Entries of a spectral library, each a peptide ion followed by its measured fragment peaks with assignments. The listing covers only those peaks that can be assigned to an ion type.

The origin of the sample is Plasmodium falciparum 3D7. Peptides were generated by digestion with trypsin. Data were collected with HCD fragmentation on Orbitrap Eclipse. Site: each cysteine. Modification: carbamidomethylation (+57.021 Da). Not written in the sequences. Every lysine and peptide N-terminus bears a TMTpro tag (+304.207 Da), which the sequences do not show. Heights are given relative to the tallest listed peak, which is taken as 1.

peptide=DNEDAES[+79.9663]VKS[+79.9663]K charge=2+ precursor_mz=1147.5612
[305.215, 1.00] (cleaved tag)
[420.241, 0.87] (b1)
[451.320, 0.67] (y1)
[520.342, 0.38] (y2-H3PO4)
[534.282, 0.13] (b2)
[635.333, 0.22] (a3)
[663.328, 0.19] (b3)
[778.355, 0.69] (b4)
[779.358, 0.69] (b4 isotope)
[849.394, 0.21] (b5)
[952.648, 0.27] (y3-H3PO4)
[978.433, 0.21] (b6)
[979.438, 0.23] (b6 isotope)
[1047.455, 0.31] (b7-H3PO4)
[1048.459, 0.33] (b7-H3PO4 isotope)
[1051.709, 0.15] (y4-H3PO4)
[1760.849, 0.13] (y9)
ID confidence: 0.99

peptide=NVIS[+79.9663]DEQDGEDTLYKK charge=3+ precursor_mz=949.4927
[136.075, 0.06] (imm(Y))
[305.214, 0.48] (cleaved tag)
[391.263, 0.09] (a1)
[419.257, 1.00] (b1)
[442.314, 0.08] (y2 2+)
[451.320, 0.68] (y1)
[490.331, 0.34] (a2)
[518.326, 0.74] (b2)
[523.846, 0.09] (y3 2+)
[603.414, 0.07] (a3)
[630.912, 0.27] (y5 2+)
[631.411, 0.55] (b3)
[688.427, 0.07] (y6 2+)
[700.431, 0.18] (b4-H3PO4)
[781.458, 0.18] (y8 2+)
[781.958, 0.23] (y8 2+ isotope)
[815.458, 0.38] (b5-H3PO4)
[883.621, 0.24] (y2)
[944.500, 0.18] (b6-H3PO4)
[1046.684, 0.26] (y3)
[1072.558, 0.08] (b7-H3PO4)
[1159.766, 0.07] (y4)
[1160.771, 0.07] (y4 isotope)
[1187.585, 0.22] (b8-H3PO4)
[1188.588, 0.24] (b8-H3PO4 isotope)
[1260.815, 0.07] (y5)
[1261.820, 0.07] (y5 isotope)
[1375.847, 0.07] (y6)
[1488.674, 0.11] (b11-H3PO4)
[1561.904, 0.07] (y8)
ID confidence: 0.99

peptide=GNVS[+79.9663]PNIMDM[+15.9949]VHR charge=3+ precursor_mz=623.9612
[110.071, 0.39] (imm(H))
[175.119, 0.54] (y1)
[295.151, 0.15] (y2-NH3)
[305.215, 0.17] (cleaved tag)
[312.178, 0.23] (y2)
[362.236, 0.21] (b1)
[411.246, 0.17] (y3)
[448.284, 0.15] (a2)
[476.279, 1.00] (b2)
[494.283, 0.55] (y4-CH4SO)
[547.353, 0.12] (a3)
[557.337, 0.08] (b3-H2O)
[558.281, 0.13] (y4)
[575.348, 0.17] (b3)
[609.310, 0.51] (y5-CH4SO)
[644.369, 0.44] (b4-H3PO4)
[673.308, 0.22] (y5)
[740.350, 0.70] (y6-CH4SO)
[804.348, 0.31] (y6)
[853.433, 0.28] (y7-CH4SO)
[855.462, 0.30] (b6-H3PO4)
[917.430, 0.08] (y7)
[967.476, 0.16] (y8-CH4SO)
[968.478, 0.17] (y8-CH4SO isotope)
[1031.475, 0.07] (y8)
ID confidence: 0.99

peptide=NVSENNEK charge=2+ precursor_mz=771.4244
[305.214, 0.51] (cleaved tag)
[391.262, 0.12] (a1)
[419.257, 1.00] (b1)
[451.320, 0.68] (y1)
[490.331, 0.26] (a2)
[518.326, 0.44] (b2)
[562.352, 0.09] (y2-H2O)
[580.363, 0.17] (y2)
[605.358, 0.22] (b3)
[677.379, 0.06] (y3-NH3)
[694.406, 0.20] (y3)
[706.408, 0.07] (a4)
[716.391, 0.07] (b4-H2O)
[734.400, 0.25] (b4)
[762.912, 0.12] (prec-NH3 2+)
[791.425, 0.06] (y4-NH3)
[808.448, 0.30] (y4)
[848.442, 0.23] (b5)
[919.483, 0.05] (y5-H2O)
[934.492, 0.06] (a6)
[937.492, 0.12] (y5)
[962.487, 0.23] (b6)
[1007.500, 0.07] (y6-NH3)
[1024.523, 0.38] (y6)
[1063.536, 0.07] (a7)
[1091.529, 0.25] (b7)
[1123.593, 0.13] (y7)
ID confidence: 0.99